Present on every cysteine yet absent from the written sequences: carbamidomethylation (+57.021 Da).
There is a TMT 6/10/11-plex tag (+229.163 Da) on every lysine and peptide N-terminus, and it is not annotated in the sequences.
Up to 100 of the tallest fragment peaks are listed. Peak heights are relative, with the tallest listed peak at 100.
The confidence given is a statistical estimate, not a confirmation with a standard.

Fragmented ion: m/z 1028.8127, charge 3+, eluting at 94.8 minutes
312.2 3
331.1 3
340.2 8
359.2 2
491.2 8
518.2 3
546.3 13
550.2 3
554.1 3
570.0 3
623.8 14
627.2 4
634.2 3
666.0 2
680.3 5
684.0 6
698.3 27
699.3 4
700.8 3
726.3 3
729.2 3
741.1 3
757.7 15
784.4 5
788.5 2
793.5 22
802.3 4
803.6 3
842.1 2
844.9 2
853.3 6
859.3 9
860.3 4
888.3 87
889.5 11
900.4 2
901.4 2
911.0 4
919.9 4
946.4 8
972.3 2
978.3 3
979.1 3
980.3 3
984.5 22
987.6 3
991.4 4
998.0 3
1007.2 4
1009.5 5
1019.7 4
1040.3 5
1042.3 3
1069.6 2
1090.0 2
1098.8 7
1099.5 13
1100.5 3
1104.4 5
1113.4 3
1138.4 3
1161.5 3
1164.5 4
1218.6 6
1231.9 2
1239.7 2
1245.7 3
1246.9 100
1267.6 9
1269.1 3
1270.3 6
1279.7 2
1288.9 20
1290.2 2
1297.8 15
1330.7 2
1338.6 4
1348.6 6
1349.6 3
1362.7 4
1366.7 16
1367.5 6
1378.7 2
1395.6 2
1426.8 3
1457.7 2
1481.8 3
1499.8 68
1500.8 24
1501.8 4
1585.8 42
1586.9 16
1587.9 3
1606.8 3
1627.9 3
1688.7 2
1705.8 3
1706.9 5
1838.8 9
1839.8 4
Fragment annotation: 491.2 is y4 | 802.3 is y7 | 859.3 is y8 | 946.4 is y9 | 1161.5 is y12 | 1218.6 is y13 | 1499.8 is y16 | 1627.9 is y18 | 1838.8 is y21 | 546.3 is b4 | 888.3 is b8 | 1099.5 is b11 | 1246.9 is b12 | 623.8 is b12++ | 1457.7 is b15 | 1585.8 is b17 | 793.5 is b17++ | 1297.8 is b29++ | 1426.8 is b31++ | 340.2 is b2-H2O | 1288.9 is b29-H2O++ | 757.7 is b16++ or b7 | 860.3 is y8 M+1 | 889.5 is b8 M+1 | 1100.5 is b11 M+1 | 1500.8 is y16 M+1 | 1586.9 is b17 M+1 | 1839.8 is y21 M+1
First choice: AGGMPGGMPGGFPGGGAPPSGGASSGPTIEEVD
Assignment confidence: very strong
Other contenders: nothing close
Modified residues: only the fixed ones; Formula: C128[13C]4H203N34[15N]O46S2; Precursor error: -0.2 ppm; Cleavages seen: 13 of 32; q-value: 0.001; Measured neutral mass: 3083.416 Da; Order not shown by the fragments: A1-M4, P5-M8, P9-G11, P13-G15, G16-A17, P18-S20, G22-S24, P27-I29, V32-D33

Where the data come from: The sample was taken from Mus musculus. Liver proteomes from male and female mice of 58 Collaborative Cross inbred strains were profiled to study genetic and sex regulation of protein abundance and map protein QTLs. Samples were multiplexed in twelve TMT11plex sets with a pooled reference channel, each fractionated before LC-MS/MS. The sample: material: liver; strain: Collaborative Cross inbred strains (mixed); mixed: 10 Collaborative Cross mice of both sexes plus pooled reference channel. The proteins underwent trypsin digestion. Run on Orbitrap Fusion Lumos, fragmented with CID. Fragment tolerance: 0.5 m/z.